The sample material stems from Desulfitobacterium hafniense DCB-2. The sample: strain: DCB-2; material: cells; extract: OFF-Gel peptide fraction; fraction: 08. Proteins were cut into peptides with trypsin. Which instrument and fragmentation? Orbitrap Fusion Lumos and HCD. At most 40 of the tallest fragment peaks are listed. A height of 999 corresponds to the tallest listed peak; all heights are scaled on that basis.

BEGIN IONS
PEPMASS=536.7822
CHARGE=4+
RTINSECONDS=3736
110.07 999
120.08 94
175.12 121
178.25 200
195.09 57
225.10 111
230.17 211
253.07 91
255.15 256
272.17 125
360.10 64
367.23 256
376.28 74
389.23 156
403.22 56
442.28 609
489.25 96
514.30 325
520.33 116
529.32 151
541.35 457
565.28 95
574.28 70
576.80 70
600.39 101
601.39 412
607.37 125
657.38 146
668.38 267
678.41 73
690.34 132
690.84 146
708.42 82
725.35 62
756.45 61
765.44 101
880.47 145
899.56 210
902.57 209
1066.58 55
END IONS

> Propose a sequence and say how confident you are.
1. [TMT6plex]-HFPGHGDTSVDSHVGLPR: very strong, 99%

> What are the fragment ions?
110.07 imm(H)
442.28 y(4)
541.35 y(5)
514.30 b(2)
668.38 b(4)
367.23 b(1)
255.15 y(2)-17
230.17 cleaved tag
690.84 b(11)^2 M+1
880.47 y(8)
690.34 b(11)^2
272.17 y(2)
175.12 y(1)
225.10 internal SH
765.44 y(7)
489.25 b(7)^2
120.08 imm(F)
678.41 y(6)
574.28 b(9)-18^2
195.09 internal GH
403.22 b(5)^2
1066.58 y(10)

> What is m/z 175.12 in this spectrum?
The identity of the m/z 175.12 peak is y(1): the last residue (R), charge 1+.